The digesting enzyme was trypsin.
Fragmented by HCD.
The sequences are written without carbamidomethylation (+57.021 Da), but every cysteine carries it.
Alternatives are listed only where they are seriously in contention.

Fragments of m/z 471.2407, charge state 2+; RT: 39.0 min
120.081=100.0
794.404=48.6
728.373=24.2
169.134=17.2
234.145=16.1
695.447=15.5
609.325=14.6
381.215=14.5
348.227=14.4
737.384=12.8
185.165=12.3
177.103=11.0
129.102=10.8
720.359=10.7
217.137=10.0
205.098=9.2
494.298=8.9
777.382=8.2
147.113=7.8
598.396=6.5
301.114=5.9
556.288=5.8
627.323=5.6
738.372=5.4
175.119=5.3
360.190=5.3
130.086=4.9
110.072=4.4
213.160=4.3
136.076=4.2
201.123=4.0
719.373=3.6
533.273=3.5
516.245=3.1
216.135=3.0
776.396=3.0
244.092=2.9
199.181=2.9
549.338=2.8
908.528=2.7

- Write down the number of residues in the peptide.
  The peptide has 8 residues.

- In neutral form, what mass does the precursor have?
  Subtract 1.00728 from the m/z and multiply the result by 2: 940.467 Da.

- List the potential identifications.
  FGQDLFSK, probability 99%

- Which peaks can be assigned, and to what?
  147.113 (y1) | 234.145 (y2) | 381.215 (y3) | 494.298 (y4) | 609.325 (y5) | 737.384 (y6) | 794.404 (y7) | 205.098 (b2) | 129.102 (y1-H2O) | 130.086 (y1-NH3) | 216.135 (y2-H2O) | 719.373 (y6-H2O) | 720.359 (y6-NH3) | 360.190 (y6-H2O++) | 776.396 (y7-H2O) | 777.382 (y7-NH3) | 177.103 (a2) | 244.092 (internal QD) | 301.114 (internal GQD) | 120.081 (imm(F))

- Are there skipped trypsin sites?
  None present.

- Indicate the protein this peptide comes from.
  Phosphatidylserine synthase 1 (PTDSS1, P48651), residues 371 to 378.

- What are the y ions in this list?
  y1, y2, y3, y4, y5, y6 and y7.